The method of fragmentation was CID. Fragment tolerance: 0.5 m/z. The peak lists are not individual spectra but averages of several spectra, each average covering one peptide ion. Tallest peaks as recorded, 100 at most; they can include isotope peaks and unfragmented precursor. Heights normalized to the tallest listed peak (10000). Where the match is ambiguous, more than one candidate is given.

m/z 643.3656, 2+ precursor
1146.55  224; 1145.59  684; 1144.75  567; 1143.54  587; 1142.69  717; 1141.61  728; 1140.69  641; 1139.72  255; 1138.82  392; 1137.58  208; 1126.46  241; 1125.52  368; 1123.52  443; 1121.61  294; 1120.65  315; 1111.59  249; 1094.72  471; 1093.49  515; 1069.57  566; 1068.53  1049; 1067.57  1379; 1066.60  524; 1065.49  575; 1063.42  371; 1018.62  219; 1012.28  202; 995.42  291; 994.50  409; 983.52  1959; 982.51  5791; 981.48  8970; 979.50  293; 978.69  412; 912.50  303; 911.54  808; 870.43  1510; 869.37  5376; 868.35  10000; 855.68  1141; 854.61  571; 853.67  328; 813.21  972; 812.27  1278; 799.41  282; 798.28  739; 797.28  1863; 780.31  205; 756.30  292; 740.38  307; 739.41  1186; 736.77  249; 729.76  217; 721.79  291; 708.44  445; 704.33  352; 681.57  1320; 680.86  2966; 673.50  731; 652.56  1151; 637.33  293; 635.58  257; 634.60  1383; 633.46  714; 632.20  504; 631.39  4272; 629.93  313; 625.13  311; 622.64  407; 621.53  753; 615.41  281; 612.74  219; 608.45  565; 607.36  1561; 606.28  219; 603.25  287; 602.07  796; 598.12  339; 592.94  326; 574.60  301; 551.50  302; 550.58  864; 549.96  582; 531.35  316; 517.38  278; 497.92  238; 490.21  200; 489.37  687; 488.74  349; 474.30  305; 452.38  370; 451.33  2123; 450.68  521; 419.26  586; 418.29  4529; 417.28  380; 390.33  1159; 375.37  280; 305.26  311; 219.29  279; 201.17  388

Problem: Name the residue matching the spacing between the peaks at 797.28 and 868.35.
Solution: Subtraction gives 71.07, which matches the residue mass of alanine (A) (71.04).

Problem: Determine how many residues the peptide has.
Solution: Its length is 8 residues.

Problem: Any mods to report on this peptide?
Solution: Yes, the peptide is modified: an iTRAQ 8-plex tag on the N-terminus and carbamidomethylation on C3.

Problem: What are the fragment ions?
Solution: y4 474.30 | y5 637.33 | y6 797.28 | y7 868.35 | b1 418.29 | b2 489.37 | b4 812.27 | b5 911.54 | b7 1111.59 | y6-17 780.31 | b3-18 631.39 | b6-18 994.50 | b7-18 1093.49 | a1 390.33 | precursor-18^2 634.60 | b1 13C 419.26 | b2 13C 490.21 | b3-18 13C 632.20 | y6 13C 798.28 | y7 13C 869.37 | b5 13C 912.50 | b6-18 13C 995.42

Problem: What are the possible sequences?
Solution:
  (+304.21)-IAC(+57.02)YVTVR: 0.99

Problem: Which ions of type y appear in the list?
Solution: y4, y5, y6 and y7.

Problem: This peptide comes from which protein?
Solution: Large ribosomal subunit protein uL5z (RPL11A, P42795), residues 67 to 74; it is shared, with other genes numbering 1.